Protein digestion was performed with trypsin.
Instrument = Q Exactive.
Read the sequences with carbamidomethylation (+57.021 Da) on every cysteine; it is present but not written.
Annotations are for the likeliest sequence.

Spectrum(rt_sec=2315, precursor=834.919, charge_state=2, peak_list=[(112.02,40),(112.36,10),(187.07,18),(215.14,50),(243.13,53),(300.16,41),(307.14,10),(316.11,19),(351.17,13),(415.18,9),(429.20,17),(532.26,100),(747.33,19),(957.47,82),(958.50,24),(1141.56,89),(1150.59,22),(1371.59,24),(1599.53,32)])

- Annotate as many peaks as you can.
  307.14 y2; 532.26 y5; 747.33 y7; 957.47 y9; 1141.56 y11; 243.13 b2; 300.16 b3; 429.20 b4; 215.14 a2; 187.07 internal EG; 316.11 internal EGE; 415.18 internal EGEV

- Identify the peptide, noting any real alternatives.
  LEGEVPSPINTPAGCK [high, 99%]

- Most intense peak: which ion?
  The m/z 532.26 peak is y5, meaning the last 5 residues (PAGCK), charge 1+.